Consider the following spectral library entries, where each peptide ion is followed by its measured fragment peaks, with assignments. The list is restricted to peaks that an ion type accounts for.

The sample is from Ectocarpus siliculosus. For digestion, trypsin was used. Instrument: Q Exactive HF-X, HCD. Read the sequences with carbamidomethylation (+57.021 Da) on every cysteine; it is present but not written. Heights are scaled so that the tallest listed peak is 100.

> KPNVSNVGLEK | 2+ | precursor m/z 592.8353
84.0452 (7) <imm E-H2O>
84.0815 (98) <imm K-NH3>
86.0970 (20) <imm L/I>
101.1079 (14) <a1>
102.0555 (12) <imm E>
129.1026 (100) <y1-H2O>
130.0866 (25) <y1-NH3>
147.1129 (66) <y1>
209.1295 (6) <b2-NH3>
212.1033 (20) <internal-PN>
226.1546 (17) <b2>
258.1448 (29) <y2-H2O>
276.1555 (27) <y2>
311.1715 (10) <internal-PNV>
323.1716 (6) <b3-NH3>
446.2597 (21) <y4>
520.2803 (7) <y10-NH3++>
528.7883 (39) <y10++>
583.8335 (33) <p-H2O++>
584.3266 (50) <p-NH3++>
659.3692 (10) <y6>
739.4105 (7) <b7>
746.4038 (27) <y7>
796.4323 (18) <b8>
845.4753 (14) <y8>
909.5142 (14) <b9>
959.5175 (24) <y9>
1038.5564 (20) <b10>
1056.5691 (55) <y10>
Posterior probability: 0.99

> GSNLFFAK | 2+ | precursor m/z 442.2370
84.0814 (29) <imm K-NH3>
86.0970 (100) <imm L/I>
87.0559 (46) <imm N>
117.0663 (22) <a2>
120.0811 (63) <imm F>
129.1025 (32) <y1-H2O>
130.0865 (19) <y1-NH3>
145.0610 (20) <b2>
147.1129 (36) <y1>
200.1398 (14) <y2-H2O>
218.1501 (32) <y2>
259.1037 (10) <b3>
365.2185 (26) <y3>
512.2871 (25) <y4>
625.3708 (8) <y5>
Posterior probability: 0.99

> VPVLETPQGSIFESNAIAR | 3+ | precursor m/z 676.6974
169.1336 (6) <a2>
175.1194 (10) <y1>
197.1287 (10) <b2>
226.1189 (12) <internal-PQ>
246.1564 (12) <y2>
249.1236 (11) <internal-FE-CO>
273.1190 (3) <internal-QGS>
277.1187 (12) <internal-FE>
283.1392 (4) <internal-PQG>
296.1974 (5) <b3>
310.2126 (5) <internal-PVL>
327.1659 (2) <internal-TPQ>
359.2407 (9) <y3>
370.1728 (3) <internal-PQGS>
409.2805 (4) <b4>
430.2777 (9) <y4>
439.2561 (7) <internal-PVLE>
454.2307 (3) <y8++>
538.3237 (14) <b5>
540.3027 (8) <internal-PVLET>
544.3204 (14) <y5>
614.3213 (3) <y6-NH3>
621.3600 (12) <b6-H2O>
631.3525 (56) <y6>
639.3718 (31) <b6>
736.4219 (3) <b7>
742.3831 (6) <y7-H2O>
743.3736 (4) <y7-NH3>
760.3954 (52) <y7>
864.4871 (6) <b8>
889.4471 (4) <y8-H2O>
907.4641 (100) <y8>
921.5051 (7) <b9>
990.5258 (31) <b10-H2O>
1008.5372 (13) <b10>
1020.5524 (12) <y9>
1103.6105 (8) <b11-H2O>
1104.5966 (5) <b11-NH3>
1121.6278 (6) <b11>
1164.5961 (8) <y11>
Posterior probability: 0.95

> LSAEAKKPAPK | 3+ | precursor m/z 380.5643
84.0815 (31) <imm K-NH3>
86.0971 (100) <imm L/I>
102.0557 (8) <imm E>
129.1027 (86) <y1-H2O>
130.0875 (11) <y1-NH3>
147.1132 (25) <y1>
173.1287 (36) <a2>
201.1229 (12) <b2>
226.1562 (6) <y2-H2O>
244.1652 (19) <y2>
288.1225 (7) <internal-SAE>
370.2470 (7) <y7++>
412.2583 (11) <y4>
425.7646 (8) <y8-H2O++>
434.7678 (6) <y8++>
470.2853 (12) <y9++>
504.8007 (6) <y10-H2O++>
513.8015 (44) <y10++>
540.3524 (6) <y5>
739.4871 (6) <y7>
Posterior probability: 0.99

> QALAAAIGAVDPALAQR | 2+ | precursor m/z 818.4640
169.0972 (7) <internal-PA>
171.1128 (6) <internal-IG>
172.1077 (8) <a2>
175.1191 (23) <y1>
185.1285 (7) <internal-AL>
200.1030 (26) <b2>
214.1193 (7) <internal-AAA>
256.1663 (10) <internal-ALA>
295.1772 (6) <b3-H2O>
296.1599 (13) <b3-NH3>
313.1867 (32) <b3>
327.2021 (14) <internal-ALAA>
366.2159 (8) <b4-H2O>
367.1970 (18) <b4-NH3>
384.2236 (15) <b4>
438.2320 (24) <b5-NH3>
455.2625 (14) <b5>
481.2803 (6) <internal-PALAQ>
508.2912 (6) <b6-H2O>
509.2749 (15) <b6-NH3>
526.2991 (21) <b6>
655.3885 (100) <y6>
770.4175 (13) <y7>
869.4879 (12) <y8>
940.5212 (12) <y9>
997.5417 (67) <y10>
1110.6277 (29) <y11>
1181.6647 (21) <y12>
1252.7043 (15) <y13>
1323.7379 (11) <y14>
Posterior probability: 0.99

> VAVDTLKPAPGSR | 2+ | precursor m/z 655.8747
143.1180 (9) <a2>
169.0977 (2) <internal-PA>
171.1128 (27) <b2>
175.1190 (9) <y1>
187.1447 (2) <internal-TL-CO>
215.1030 (2) <internal-VD>
215.1402 (2) <internal-TL>
217.0822 (3) <internal-DT>
242.1862 (4) <a3>
270.1801 (5) <b3>
286.1399 (4) <internal-AVD>
298.1391 (4) <internal-VDT-H2O>
316.1505 (8) <internal-VDT>
343.2354 (2) <internal-TLK>
356.7091 (4) <y7++>
385.2074 (7) <b4>
387.1874 (8) <internal-AVDT>
399.1966 (3) <y4-NH3>
416.2249 (9) <y4>
429.2352 (4) <internal-VDTL>
463.7742 (6) <y9++>
468.2455 (8) <b5-H2O>
486.2546 (9) <b5>
521.2872 (10) <y10++>
561.8157 (2) <y11-H2O++>
567.2900 (2) <y6-NH3>
570.8215 (15) <y11++>
581.3299 (4) <b6-H2O>
584.3148 (100) <y6>
599.3426 (5) <b6>
606.3420 (11) <y12++>
646.8730 (9) <p-H2O++>
712.4095 (29) <y7>
825.4951 (12) <y8>
926.5424 (8) <y9>
1041.5681 (14) <y10>
1140.6311 (4) <y11>
Posterior probability: 0.99